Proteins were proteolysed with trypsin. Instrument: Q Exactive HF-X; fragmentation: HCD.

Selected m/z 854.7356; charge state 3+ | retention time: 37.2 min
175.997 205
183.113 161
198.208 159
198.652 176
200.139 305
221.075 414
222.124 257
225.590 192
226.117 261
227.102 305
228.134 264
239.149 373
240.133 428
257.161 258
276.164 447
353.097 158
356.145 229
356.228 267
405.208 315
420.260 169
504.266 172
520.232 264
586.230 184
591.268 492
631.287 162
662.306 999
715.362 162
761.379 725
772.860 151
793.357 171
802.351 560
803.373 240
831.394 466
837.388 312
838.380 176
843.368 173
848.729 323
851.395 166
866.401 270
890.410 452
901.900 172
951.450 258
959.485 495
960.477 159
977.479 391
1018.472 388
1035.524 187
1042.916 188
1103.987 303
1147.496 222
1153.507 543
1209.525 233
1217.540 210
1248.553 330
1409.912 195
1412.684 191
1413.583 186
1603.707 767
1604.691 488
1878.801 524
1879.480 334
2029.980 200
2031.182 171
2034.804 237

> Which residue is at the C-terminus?
R, that is, arginine.

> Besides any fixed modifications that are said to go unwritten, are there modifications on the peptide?
No, nothing to report.

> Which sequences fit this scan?
KQVCGDSIKPEETEQEVAADETR (confidence 0.99)

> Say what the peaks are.
200.139 → int(QV-28)
227.102 → int(PE)
228.134 → int(QV)
239.149 → b2-18
240.133 → b2-17
257.161 → b2
276.164 → y2
356.145 → int(PEE)
356.228 → b3
405.208 → y3
520.232 → y4
586.230 → int(PEETE)
591.268 → y5
631.287 → b6
662.306 → y6
761.379 → y7
772.860 → b14^2
793.357 → y14-18^2
802.351 → y14^2
831.394 → b8
848.729 → parent-18^3
866.401 → y15^2
890.410 → y8
959.485 → b9
977.479 → b18-18^2
1018.472 → y9
1103.987 → y20^2
1147.496 → y10
1153.507 → y21^2
1217.540 → y22^2
1248.553 → y11
1603.707 → y14

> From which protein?
Target of EGR1 protein 1 (TOE1, Q96GM8), residues 368 to 390.

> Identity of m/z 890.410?
Ion y8 is the peak at m/z 890.410: the last 8 residues (EVAADETR), charge 1+.